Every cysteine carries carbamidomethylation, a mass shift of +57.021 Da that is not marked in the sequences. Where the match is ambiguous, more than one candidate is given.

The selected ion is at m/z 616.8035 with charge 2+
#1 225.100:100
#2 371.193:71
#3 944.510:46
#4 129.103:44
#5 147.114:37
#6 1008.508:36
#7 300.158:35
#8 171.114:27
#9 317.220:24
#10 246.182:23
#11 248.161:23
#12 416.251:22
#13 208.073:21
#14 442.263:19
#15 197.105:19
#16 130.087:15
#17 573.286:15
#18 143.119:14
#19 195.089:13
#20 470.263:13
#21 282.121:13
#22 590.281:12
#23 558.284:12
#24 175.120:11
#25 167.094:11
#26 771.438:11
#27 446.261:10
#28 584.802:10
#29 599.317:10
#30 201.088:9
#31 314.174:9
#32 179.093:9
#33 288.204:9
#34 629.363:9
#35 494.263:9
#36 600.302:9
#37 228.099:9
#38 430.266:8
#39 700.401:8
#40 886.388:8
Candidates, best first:
1. SHGGEASIM(ox)VTK - confident
Modifications: oxidation on M9 | Chemical formula: C50H85N15O19S | Theoretical neutral mass: 1231.5867 Da | Mass error: +4.7 ppm | Explained intensity: 47% | Bond coverage: 7 of 11 | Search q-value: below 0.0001 | Protein match: Mannose-1-phosphate guanylyltransferase 1 (CYT1, O22287) | Residues the ladder does not order: G4-I8
Marked peaks:
129.103  y1-H2O
130.087  y1-NH3
147.114  y1
197.105  a2
225.100  b2
248.161  y2
282.121  b3
430.266  y4-CH4SO
494.263  y4
573.286  y11^2+
584.802  precursor-CH4SO^2+
886.388  b9
944.510  y10-CH4SO
1008.508  y10

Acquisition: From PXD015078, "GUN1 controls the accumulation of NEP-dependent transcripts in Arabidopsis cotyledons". Organism(s): Arabidopsis thaliana. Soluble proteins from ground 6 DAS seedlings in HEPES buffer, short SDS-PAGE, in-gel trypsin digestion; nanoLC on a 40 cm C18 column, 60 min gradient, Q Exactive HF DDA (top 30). Sample conditions: strain: Col-0; genotype: wild type; material: seedlings (cotyledons); treatment: lincomycin; time: 6 days after sowing; extract: soluble protein fraction. Proteolysis: trypsin.